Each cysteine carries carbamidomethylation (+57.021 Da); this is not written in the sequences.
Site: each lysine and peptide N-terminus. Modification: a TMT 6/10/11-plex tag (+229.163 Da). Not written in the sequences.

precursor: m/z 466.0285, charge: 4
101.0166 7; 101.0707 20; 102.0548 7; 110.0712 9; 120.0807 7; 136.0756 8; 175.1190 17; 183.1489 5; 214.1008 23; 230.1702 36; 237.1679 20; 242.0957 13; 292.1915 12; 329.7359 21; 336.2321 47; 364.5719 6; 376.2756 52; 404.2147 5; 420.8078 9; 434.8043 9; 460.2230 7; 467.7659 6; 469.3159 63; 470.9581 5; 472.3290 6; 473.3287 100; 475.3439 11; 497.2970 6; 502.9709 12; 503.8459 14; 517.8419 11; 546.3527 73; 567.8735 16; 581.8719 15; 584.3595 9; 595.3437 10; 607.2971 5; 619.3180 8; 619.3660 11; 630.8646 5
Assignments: y(1) at 376.2756 | y(2) at 473.3287 | y(2)^2 at 237.1679 | b(2)^2 at 329.7359 | b(4)^2 at 434.8043 | b(7)^2 at 595.3437 | b(8)^2 at 630.8646 | y(3)-17 at 584.3595 | b(5)-98^2 at 469.3159 | b(6)-98^2 at 517.8419 | b(7)-98^2 at 546.3527 | b(8)-98^2 at 581.8719 | immonium Q at 101.0707 | tag ion at 230.1702
Proposed peptide: AKPLS[+79.9663]PGAQPK
ID confidence: confident
Theoretical neutral mass: 1860.0843 Da | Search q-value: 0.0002 | Protein match: RNA-binding protein 33 (Rbm33, D3ZTA8) | Location: 810-820 | Stretches of unproven order: A1-K2, P3-L4, S5-G7

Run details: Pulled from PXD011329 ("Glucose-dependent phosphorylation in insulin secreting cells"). The sample was sourced from Rattus norvegicus. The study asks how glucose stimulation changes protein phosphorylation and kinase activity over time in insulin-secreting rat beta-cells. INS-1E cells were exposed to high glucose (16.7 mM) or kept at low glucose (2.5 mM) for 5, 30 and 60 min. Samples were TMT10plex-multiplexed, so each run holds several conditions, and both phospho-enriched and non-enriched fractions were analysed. The sample: strain: INS-1E; material: cell lysate; medium: Krebs-Ringer bicarbonate HEPES buffer; extract: TiO2 phosphopeptide-enriched; multiplexed conditions: high glucose 16.7 mM and low glucose 2.5 mM at 5, 30 and 60 min. Proteins were proteolysed with trypsin. The mass spectrometer was LTQ Orbitrap Elite.